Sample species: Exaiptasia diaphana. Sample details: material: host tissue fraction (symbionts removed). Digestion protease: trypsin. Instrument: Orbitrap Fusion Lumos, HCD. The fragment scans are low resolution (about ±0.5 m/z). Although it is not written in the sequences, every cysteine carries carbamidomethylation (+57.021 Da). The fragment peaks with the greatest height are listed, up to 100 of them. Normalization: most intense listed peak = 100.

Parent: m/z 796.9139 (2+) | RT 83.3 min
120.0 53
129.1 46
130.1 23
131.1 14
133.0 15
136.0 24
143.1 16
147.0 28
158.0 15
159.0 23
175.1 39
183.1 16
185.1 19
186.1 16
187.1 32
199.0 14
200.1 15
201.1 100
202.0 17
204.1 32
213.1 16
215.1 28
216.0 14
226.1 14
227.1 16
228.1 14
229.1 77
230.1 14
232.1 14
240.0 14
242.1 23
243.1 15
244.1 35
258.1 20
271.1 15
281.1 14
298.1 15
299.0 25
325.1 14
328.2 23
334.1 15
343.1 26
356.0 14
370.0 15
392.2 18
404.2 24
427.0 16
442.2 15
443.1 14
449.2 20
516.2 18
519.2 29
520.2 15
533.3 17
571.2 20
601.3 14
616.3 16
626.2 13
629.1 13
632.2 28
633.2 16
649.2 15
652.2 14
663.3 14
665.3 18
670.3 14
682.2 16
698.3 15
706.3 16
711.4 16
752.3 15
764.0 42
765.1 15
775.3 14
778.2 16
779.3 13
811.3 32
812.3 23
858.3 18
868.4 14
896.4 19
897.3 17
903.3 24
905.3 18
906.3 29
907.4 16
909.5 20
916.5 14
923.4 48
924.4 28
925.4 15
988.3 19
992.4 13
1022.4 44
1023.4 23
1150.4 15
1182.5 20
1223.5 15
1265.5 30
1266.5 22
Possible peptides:
* DIVDQVQYLDSLGK (very high)
Modified residues: none
Precursor error: +2.4 ppm
Explained intensity: 33%
Cleavages seen: 10 of 13
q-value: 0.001
Protein: Band 7 domain-containing protein (A0A913WYE1)
Neutral mass: 1591.813 Da
Identified fragments: 147.0 y1 +K | 204.1 y2 +G | 404.2 y4 +SL | 519.2 y5 +D | 632.2 y6 +L | 923.4 y8 +QY | 1022.4 y9 +V | 1150.4 y10 +Q | 1265.5 y11 +D | 229.1 b2 +DI | 328.2 b3 +V | 443.1 b4 +D | 571.2 b5 +Q | 670.3 b6 +V | 129.1 y1-H2O | 652.2 b6-H2O | 201.1 a2 | 136.0 imm. Y | 633.2 y6 isotope | 924.4 y8 isotope | 1023.4 y9 isotope | 1266.5 y11 isotope